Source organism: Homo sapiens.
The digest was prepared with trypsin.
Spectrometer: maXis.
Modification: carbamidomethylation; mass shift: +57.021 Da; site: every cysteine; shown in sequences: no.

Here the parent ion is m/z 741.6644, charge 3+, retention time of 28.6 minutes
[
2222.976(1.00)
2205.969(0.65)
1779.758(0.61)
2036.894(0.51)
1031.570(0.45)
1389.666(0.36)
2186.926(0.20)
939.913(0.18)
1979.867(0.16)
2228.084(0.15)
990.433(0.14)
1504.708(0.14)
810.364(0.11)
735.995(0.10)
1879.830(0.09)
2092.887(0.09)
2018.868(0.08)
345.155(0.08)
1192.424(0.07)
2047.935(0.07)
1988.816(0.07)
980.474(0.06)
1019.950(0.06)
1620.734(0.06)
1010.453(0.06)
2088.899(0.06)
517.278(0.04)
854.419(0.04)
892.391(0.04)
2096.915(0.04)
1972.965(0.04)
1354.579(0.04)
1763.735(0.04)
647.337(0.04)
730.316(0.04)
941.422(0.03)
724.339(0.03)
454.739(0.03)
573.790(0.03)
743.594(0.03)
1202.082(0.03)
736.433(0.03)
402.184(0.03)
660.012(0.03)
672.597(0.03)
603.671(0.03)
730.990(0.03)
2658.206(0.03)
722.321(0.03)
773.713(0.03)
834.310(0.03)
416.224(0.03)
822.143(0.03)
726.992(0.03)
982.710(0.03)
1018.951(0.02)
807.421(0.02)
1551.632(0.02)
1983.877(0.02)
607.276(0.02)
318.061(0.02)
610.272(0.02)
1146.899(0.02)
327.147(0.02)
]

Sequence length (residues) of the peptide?
19 residues long.

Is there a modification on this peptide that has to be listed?
None to report.

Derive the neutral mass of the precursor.
2221.971 Da = 3 × (m/z − 1.00728).

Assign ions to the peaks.
647.337 -> y6, 573.790 -> y10^2, 1389.666 -> y12, 1504.708 -> y13, 810.364 -> y14^2, 1779.758 -> y15, 939.913 -> y16^2, 1979.867 -> y17, 990.433 -> y17^2, 2036.894 -> y18, 1018.951 -> y18^2, 345.155 -> b3, 834.310 -> b7, 1192.424 -> b10, 2018.868 -> y18-H2O, 327.147 -> b3-H2O, 735.995 -> prec-NH3^3, 2222.976 -> prec

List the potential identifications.
WGTVCDDGWDLRDAAVACR
Confidence in the match: 0.99

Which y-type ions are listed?
y6, y10, y12, y13, y14, y15, y16, y17 and y18.

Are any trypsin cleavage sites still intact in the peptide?
Yes: after R12 (1 in all).